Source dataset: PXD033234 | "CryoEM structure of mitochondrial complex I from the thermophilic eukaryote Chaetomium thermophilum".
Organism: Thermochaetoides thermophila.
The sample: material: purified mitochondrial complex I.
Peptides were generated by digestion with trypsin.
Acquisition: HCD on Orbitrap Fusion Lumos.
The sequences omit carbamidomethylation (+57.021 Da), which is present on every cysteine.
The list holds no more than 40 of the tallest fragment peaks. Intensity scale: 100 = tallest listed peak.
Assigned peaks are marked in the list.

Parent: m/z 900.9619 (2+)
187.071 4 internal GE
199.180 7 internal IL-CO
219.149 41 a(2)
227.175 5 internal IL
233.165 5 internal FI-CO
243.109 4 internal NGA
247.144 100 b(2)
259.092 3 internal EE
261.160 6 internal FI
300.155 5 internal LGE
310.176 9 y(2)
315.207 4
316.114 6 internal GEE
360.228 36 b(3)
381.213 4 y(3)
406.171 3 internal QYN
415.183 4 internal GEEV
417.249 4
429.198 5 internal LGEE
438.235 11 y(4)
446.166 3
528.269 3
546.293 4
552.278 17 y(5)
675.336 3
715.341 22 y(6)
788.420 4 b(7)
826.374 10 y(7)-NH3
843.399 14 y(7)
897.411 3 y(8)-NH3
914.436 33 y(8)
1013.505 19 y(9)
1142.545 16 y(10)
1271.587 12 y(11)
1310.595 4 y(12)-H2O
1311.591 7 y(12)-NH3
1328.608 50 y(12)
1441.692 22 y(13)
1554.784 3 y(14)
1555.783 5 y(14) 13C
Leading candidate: VFILGEEVAQYNGAYK
Match confidence: 99%
PTMs: none
Theoretical neutral mass: 1799.9094 Da
Precursor mass error: -0.1 ppm
Intensity explained: 96%
Bonds covered: 13 of 15
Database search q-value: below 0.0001
Source protein: Pyruvate dehydrogenase E1 component subunit beta, mitochondrial (CTHT_0006350, G0RYE0)
Precursor neutral mass: 1799.909 Da
Residues whose order the peaks leave open: V1-F2, Y15-K16